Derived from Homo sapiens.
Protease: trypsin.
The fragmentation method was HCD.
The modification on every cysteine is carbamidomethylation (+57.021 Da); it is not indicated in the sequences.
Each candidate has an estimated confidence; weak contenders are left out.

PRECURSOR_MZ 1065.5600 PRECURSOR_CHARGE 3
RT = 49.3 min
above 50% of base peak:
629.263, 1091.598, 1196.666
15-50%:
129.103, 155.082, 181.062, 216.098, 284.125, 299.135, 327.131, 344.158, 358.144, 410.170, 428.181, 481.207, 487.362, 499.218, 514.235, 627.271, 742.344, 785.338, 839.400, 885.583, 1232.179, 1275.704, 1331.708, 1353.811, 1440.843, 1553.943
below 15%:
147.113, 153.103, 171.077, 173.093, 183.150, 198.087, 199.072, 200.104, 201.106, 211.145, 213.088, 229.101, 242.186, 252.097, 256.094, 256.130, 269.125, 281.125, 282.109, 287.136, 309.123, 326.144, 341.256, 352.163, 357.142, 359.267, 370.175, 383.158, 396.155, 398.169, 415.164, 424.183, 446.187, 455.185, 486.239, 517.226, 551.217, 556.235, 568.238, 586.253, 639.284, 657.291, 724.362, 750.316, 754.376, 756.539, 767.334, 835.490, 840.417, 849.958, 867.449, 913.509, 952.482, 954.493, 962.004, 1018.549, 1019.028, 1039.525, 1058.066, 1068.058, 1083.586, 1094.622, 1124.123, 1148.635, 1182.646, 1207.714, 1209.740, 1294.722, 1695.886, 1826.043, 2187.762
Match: ATESGAQSAPLPMEGVDISPKQDEGVLKVIK (0.99)
Modified residues: none; Molecular formula: C138H232N36O48S; Theoretical neutral mass: 3193.6540 Da; Mass error: +1.3 ppm; Intensity explained: 61%; Bonds covered: 15 of 30; From protein: Peptidyl-prolyl cis-trans isomerase FKBP4 (FKBP4, Q02790); Protein's organism: Homo sapiens
Peak assignments: y1-H2O (129.10) | y1 (147.11) | b2-H2O (155.08) | b2 (173.09) | int PL-CO (183.15) | int QS-H2O (198.09) | int AQ (200.10) | int PM-CO (201.11) | int PL (211.15) | int QS (216.10) | int PM (229.10) | y2-H2O (242.19) | int SAP (256.13) | int AQS-H2O (269.13) | b3-H2O (284.13) | int AQS (287.14) | y3-H2O (341.26) | int SGAQ (344.16) | int PME (358.14) | y3 (359.27) | int PMEG (415.16) | b5-H2O (428.18) | b5 (446.19) | y4 (487.36) | b6-H2O (499.22) | int PMEGV (514.24) | b6 (517.23) | b7-H2O (627.27) | int PMEGVD (629.26) | y7 (756.54) | b9-H2O (785.34) | y8 (885.58) | y20²⁺ (1091.60) | y22²⁺ (1196.67) | y23²⁺ (1232.18) | y24²⁺ (1275.70) | y12 (1353.81) | y13 (1440.84) | y14 (1553.94)